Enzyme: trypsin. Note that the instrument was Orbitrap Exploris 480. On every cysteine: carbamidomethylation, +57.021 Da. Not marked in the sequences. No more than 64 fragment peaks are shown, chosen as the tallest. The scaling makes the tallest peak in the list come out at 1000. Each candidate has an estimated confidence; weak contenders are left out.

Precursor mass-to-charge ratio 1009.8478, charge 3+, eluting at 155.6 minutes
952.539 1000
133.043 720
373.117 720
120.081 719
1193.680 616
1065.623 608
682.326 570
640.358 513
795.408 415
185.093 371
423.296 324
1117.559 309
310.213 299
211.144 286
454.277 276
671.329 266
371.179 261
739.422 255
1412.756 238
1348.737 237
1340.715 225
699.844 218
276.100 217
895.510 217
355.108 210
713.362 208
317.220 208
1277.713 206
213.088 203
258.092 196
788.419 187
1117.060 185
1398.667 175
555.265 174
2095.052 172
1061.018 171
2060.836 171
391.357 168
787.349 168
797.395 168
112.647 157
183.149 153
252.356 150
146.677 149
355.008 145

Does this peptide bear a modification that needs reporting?
Yes, modified as follows: oxidation on M17.

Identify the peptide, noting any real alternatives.
1. DPCPIVILNDFGGAFAM(+15.99)GAIGGVVWHGIK | 99%

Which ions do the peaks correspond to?
  120.08 immonium F
  133.04 immonium C(cam)
  183.15 internal-PI-CO
  185.09 a2
  211.14 internal-PI
  213.09 b2
  258.09 internal-PC
  276.10 internal-AM(+15.99)G
  310.21 internal-PIV
  317.22 y3
  355.11 b3-H2O
  373.12 b3
  423.30 internal-PIVI
  454.28 y4
  640.36 y5
  682.33 b6
  739.42 y6
  795.41 b7
  895.51 y8
  952.54 y9
  1065.62 y10
  1117.06 y22(2+)
  1117.56 y22(2+) M+1
  1193.68 y12
  1340.72 y13
  1398.67 b13

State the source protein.
Mitochondrial import inner membrane translocase subunit TIM17 (TIM17, P39515), residues 8 to 36.

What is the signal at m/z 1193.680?
You are looking at y12 at m/z 1193.680, which corresponds to the last 12 residues (GAIGGVVWHGIK), charge 1+.